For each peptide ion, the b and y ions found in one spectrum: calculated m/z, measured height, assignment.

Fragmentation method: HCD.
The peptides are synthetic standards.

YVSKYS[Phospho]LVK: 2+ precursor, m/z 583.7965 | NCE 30
147.113 58 y1
246.181 14 y2
263.139 62 b2
350.171 10 b3
359.265 6 y3
452.731 25 y7^2+
478.266 5 b4
502.265 22 y8^2+
641.329 5 b5
689.327 9 y5
817.422 6 y6
904.454 100 y7
1003.522 11 y8
1020.480 4 b8

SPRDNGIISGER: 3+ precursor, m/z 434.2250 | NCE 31
175.119 15 y1
224.611 1 y4^2+
281.153 3 y5^2+
285.635 1 b5^2+
304.162 2 y2
314.146 6 b6^2+
341.193 1 b3
361.183 21 y3
370.688 2 b7^2+
448.215 100 y4
456.220 2 b4
561.299 92 y5
570.263 4 b5
627.284 85 b6
674.383 1 y6
740.369 39 b7

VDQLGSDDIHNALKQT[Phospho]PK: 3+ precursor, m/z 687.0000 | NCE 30
147.113 5 y1
215.103 13 b2
244.166 21 y2
343.161 40 b3
425.180 2 y3
456.245 5 b4
490.252 2 y8^2+
513.267 1 b5
553.238 2 y4
558.782 8 y9^2+
615.324 11 y10^2+
672.837 6 y11^2+
681.333 7 y5
730.351 9 y12^2+
753.881 20 b14^2+
773.867 11 y13^2+
794.417 5 y6
802.377 100 y14^2+
858.919 39 y15^2+
865.454 11 y7
922.949 5 y16^2+
979.497 7 y8
980.462 16 y17^2+
1116.556 4 y9

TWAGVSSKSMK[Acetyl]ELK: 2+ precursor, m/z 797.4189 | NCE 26
147.113 12 y1
260.197 17 y2
288.134 57 b2
359.171 11 b3
416.193 10 b4
515.261 16 b5
618.337 38 y11^2+
653.855 100 y12^2+
746.895 28 y13^2+
777.417 26 y6
905.512 10 y7
992.544 17 y8
1079.577 91 y9
1235.666 49 y11
1306.703 53 y12
1334.641 18 b12

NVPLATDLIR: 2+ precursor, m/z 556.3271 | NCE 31
175.119 5 y1
214.119 13 b2
401.287 6 y3
449.771 68 y8^2+
516.314 4 y4
617.362 12 y5
688.399 52 y6
801.483 22 y7
898.536 100 y8